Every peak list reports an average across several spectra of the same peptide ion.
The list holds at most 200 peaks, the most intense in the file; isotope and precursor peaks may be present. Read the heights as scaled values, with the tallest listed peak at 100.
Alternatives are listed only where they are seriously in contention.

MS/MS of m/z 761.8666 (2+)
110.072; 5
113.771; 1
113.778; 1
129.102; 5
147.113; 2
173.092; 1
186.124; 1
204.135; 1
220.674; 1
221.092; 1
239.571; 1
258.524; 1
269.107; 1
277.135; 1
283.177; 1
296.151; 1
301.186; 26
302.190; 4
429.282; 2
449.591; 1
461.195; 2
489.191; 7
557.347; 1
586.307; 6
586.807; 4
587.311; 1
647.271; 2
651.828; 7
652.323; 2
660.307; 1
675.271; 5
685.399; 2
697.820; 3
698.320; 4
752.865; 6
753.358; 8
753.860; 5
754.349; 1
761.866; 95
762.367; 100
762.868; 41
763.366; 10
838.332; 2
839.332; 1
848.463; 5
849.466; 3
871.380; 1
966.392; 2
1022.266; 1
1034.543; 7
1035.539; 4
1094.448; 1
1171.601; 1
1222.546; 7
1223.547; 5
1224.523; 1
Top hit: GYMHWYQQKPGK (confident, 99%)
Chemical formula: C71H99N19O17S
Theoretical neutral mass: 1521.7187 Da
Intensity explained: 95%
Bonds covered: 10 of 11
Identified fragments: imm H (110.072), y1-H2O (129.102), y1 (147.113), y2-H2O (186.124), y2 (204.135), b2 (221.092), internal MH (269.107), y3-H2O (283.177), y3 (301.186), y3 isotope (302.190), y4 (429.282), a4 (461.195), b4 (489.191), y9++ (586.307), y9++ isotope (586.807), y9++ 2nd isotope (587.311), a5 (647.271), y10++ (651.828), y10++ isotope (652.323), b10++ (660.307), b5 (675.271), y6 (685.399), precursor-H2O++ (752.865), precursor-NH3++ (753.358), precursor-NH3++ isotope (753.860), precursor++ (761.866), precursor++ isotope (762.367), precursor++ 2nd isotope (762.868), precursor++ 3rd isotope (763.366), b6 (838.332), b6 isotope (839.332), y7 (848.463), y7 isotope (849.466), b7 (966.392), y8 (1034.543), y8 isotope (1035.539), b8 (1094.448), y9 (1171.601), b9 (1222.546), b9 isotope (1223.547)

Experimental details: Fragmented using HCD.